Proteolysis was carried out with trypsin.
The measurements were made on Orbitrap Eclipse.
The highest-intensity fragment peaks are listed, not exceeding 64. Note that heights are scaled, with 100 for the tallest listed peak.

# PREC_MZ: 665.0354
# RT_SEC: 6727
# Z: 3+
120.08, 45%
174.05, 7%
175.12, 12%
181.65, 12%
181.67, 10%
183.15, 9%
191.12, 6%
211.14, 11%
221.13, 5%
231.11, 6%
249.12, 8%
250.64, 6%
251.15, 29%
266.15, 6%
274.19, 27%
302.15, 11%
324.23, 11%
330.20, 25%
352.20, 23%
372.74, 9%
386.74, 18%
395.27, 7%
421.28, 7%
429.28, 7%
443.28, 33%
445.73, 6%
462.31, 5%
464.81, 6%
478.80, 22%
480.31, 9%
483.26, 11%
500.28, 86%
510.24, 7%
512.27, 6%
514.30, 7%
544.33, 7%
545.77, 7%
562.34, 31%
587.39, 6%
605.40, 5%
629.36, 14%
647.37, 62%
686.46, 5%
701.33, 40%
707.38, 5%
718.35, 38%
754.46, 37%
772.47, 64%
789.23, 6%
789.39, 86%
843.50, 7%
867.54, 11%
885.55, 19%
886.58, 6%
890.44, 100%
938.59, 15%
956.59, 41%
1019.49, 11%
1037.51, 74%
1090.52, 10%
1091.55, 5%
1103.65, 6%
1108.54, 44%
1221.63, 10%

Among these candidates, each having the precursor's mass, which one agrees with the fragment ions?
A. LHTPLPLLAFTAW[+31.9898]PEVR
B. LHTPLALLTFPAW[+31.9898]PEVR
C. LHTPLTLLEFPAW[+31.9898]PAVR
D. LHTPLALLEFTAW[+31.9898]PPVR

Answer: A
A count of matched b and y ions gives 21 for A, 9 for B, 5 for C and 5 for D.

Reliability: 0.90
Peak annotations: 120.08: F immonium; 175.12: y1; 183.15: internal-PL-CO; 211.14: internal-PL; 221.13: internal-FT-CO; 231.11: internal-FT-H2O; 249.12: internal-FT; 250.64: y4++; 251.15: b2; 274.19: y2; 324.23: internal-LPL; 330.20: b6++; 352.20: b3; 386.74: b7++; 395.27: internal-PLLA; 421.28: internal-PLPL; 443.28: b8++; 445.73: y7++; 478.80: b9++; 483.26: y4-NH3; 500.28: y4; 545.77: y9-H2O++; 562.34: b5; 605.40: internal-PLPLLA; 701.33: y5-NH3; 707.38: y12-H2O++; 718.35: y5; 754.46: b7-H2O; 772.47: b7; 789.39: y6; 867.54: b8-H2O; 885.55: b8; 890.44: y7; 938.59: b9-H2O; 956.59: b9; 1019.49: y8-H2O; 1037.51: y8; 1090.52: y9-H2O; 1108.54: y9; 1221.63: y10